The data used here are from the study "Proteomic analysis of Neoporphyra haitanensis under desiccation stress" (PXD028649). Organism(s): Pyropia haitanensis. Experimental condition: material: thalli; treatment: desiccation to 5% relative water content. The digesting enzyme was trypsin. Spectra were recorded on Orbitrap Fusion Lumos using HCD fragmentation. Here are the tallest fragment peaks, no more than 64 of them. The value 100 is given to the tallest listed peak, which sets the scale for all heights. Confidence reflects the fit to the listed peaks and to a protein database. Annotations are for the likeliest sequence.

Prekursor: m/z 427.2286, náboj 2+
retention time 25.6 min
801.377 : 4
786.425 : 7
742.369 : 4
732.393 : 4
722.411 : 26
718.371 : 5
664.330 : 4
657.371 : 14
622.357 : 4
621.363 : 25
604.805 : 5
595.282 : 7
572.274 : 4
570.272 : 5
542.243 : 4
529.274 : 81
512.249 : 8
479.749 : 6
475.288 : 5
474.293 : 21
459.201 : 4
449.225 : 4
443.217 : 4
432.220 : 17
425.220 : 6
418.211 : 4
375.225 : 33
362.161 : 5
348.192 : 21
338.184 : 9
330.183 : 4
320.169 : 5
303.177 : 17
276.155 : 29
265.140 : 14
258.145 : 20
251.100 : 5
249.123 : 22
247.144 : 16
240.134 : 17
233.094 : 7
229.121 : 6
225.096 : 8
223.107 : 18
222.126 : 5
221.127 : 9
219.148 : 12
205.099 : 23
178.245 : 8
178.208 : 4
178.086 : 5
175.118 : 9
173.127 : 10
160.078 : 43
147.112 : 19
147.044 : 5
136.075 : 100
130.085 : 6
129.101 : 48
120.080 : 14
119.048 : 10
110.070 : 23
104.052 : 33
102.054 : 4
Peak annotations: 147.112 y1 +K | 276.155 y2 +E | 375.225 y3 +V | 474.293 y4 +V | 621.363 y5 +F | 722.411 y6 +T | 233.094 b2 +MT | 129.101 y1-H2O | 130.085 y1-NH3 | 258.145 y2-H2O | 205.099 a2 | 330.183 internal TFV-H2O | 348.192 internal TFV | 102.054 immonium E | 104.052 immonium M | 120.080 immonium F
Candidates, best first:
1. MTFVVEK	very strong
PTMs: none
Precursor mass error: +1.3 ppm
Bonds covered: 6 of 6
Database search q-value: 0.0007
From protein: Uncharacterized protein (I4F81_001143, A0ACC3BKU8)
Location: 307-313
Precursor neutral mass: 852.443 Da
Stretches of unproven order: none
Probable second peptide in the scan: YSLHSYATEKPEGAR, charge 4, m/z 427.96; its peaks: 175.118 y1 | 303.177 y3 | 432.220 y4 | 529.274 y5 | 657.371 y6